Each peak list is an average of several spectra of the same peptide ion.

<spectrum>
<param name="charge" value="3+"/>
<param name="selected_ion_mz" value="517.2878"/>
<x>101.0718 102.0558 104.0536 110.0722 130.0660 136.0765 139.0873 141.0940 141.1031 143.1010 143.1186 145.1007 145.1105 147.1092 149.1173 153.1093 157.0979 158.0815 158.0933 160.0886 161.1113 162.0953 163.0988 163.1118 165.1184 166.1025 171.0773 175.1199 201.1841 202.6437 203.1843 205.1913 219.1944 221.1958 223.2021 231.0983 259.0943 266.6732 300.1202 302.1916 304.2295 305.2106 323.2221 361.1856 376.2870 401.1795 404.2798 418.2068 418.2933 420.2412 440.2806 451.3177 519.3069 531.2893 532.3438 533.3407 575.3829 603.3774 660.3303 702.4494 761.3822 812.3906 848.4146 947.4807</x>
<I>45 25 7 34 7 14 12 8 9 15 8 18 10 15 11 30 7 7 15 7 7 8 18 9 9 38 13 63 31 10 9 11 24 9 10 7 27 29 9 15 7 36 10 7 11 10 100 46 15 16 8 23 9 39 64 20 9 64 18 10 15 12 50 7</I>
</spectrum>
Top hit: (+304.21)-VQAVSTELGGER 0.99
Elemental formula: C58[13C]7H112N19[15N]O23
Theoretical neutral mass: 1548.8414 Da
Source protein: Transcription termination/antitermination protein NusA (nusA, P0AFF6)
Location: 259-270
Order not fixed by the main ion series: G10-E11
What each peak is:
* 175.1199 = y1
* 361.1856 = y3
* 418.2068 = y4
* 531.2893 = y5
* 660.3303 = y6
* 761.3822 = y7
* 848.4146 = y8
* 947.4807 = y9
* 404.2798 = b1
* 532.3438 = b2
* 603.3774 = b3
* 702.4494 = b4
* 158.0933 = y1-NH3
* 401.1795 = y4-NH3
* 376.2870 = a1
* 575.3829 = a3
* 231.0983 = int. TE
* 101.0718 = imm(Q)
* 102.0558 = imm(E)
* 305.2106 = whole tag
* 533.3407 = b2 M+1

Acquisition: Derived from Escherichia coli. The data were collected using HCD fragmentation.